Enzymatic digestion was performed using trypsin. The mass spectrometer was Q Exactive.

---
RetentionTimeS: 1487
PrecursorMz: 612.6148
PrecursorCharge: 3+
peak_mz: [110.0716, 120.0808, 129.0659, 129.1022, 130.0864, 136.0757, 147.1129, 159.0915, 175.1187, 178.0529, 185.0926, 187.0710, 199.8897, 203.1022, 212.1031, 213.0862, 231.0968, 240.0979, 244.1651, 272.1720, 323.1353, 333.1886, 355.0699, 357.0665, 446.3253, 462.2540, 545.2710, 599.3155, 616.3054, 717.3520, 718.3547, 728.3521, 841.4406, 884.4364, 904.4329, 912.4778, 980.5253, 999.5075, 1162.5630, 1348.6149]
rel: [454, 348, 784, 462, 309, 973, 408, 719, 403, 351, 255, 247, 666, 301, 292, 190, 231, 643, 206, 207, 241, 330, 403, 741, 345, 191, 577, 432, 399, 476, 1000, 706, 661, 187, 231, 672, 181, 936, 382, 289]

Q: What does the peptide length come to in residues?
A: Number of residues: 16.

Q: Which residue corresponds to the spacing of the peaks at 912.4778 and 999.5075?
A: A gap of 87.0297 fits serine (S), residue mass 87.0320.

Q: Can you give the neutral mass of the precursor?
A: That works out to 1834.823 Da: (m/z − 1.00728) × 3.

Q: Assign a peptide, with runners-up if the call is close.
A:
  EQTEGEYSALEHESVK: 98%

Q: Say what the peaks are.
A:
| m/z | ion |
|---|---|
| 136.0757 | Y immonium |
| 999.5075 | y9 |
| 728.3521 | y6 |
| 912.4778 | y8 |
| 841.4406 | y7 |
| 240.0979 | b2-H2O |
| 129.1022 | y1-H2O |
| 110.0716 | H immonium |
| 599.3155 | y5 |
| 147.1129 | y1 |
| 1162.5630 | y10 |
| 130.0864 | y1-NH3 |
| 1348.6149 | y12 |
| 462.2540 | y4 |

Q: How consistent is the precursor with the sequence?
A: m/z calculated: 612.6146. Resulting error: +0.3 ppm.

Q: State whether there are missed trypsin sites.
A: No missed cleavages.

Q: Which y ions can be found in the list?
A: y1, y4, y5, y6, y7, y8, y9, y10 and y12.

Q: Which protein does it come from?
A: Isocitrate dehydrogenase [NAD] subunit, mitochondrial (LOC552128, A0A7M7TFZ8), residues 158 to 173.